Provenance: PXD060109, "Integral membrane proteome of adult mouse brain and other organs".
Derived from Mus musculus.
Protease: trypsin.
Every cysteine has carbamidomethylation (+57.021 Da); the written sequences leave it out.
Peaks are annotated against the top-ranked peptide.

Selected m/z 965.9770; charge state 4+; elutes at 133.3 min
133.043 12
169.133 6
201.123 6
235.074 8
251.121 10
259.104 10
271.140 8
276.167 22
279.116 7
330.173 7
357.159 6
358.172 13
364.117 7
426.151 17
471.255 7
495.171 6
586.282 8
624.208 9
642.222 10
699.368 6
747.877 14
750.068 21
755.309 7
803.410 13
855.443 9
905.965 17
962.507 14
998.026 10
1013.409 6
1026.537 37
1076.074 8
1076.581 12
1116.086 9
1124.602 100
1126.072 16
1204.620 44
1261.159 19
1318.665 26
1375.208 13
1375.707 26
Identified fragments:
133.04 → imm. C(cam)
201.12 → internal LS
235.07 → internal M[Oxidation]S
251.12 → a2
259.10 → internal SGN
271.14 → internal GNV
276.17 → y2
279.12 → b2
357.16 → internal CPV
358.17 → internal SGNV
364.12 → internal M[Oxidation]SE
426.15 → b3
495.17 → b4-H2O
624.21 → b5-H2O
642.22 → b5
747.88 → y12++
750.07 → y20+++
755.31 → b6
803.41 → y21+++
855.44 → y14++
905.97 → y15++
962.51 → y16++
998.03 → y17++
1013.41 → b9
1026.54 → y18++
1076.07 → y19++
1076.58 → y19++ 13C
1116.09 → y20-NH3++
1124.60 → y20++
1204.62 → y21++
1261.16 → y22++
1318.67 → y23++
1375.21 → y24++
1375.71 → y24++ 13C
Sequence: MFM[Oxidation]SELSGNVIDICPVGALTSKPYAFTARPWETR
Confidence: fairly confident, 85%
Other possibilities: M[Oxidation]FMSELSGNVIDICPVGALTSKPYAFTARPWETR - doubtful, 10%
PTMs: oxidation on M3 | Formula: C172H266N44O51S3 | Intensity explained: 92% | Bond coverage: 18 of 33 | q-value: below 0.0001 | Protein match: NADH-ubiquinone oxidoreductase 75 kDa subunit, mitochondrial (Ndufs1, Q91VD9) | Location: 213-246 | Protein's organism: Mus musculus | Measured neutral mass: 3859.879 Da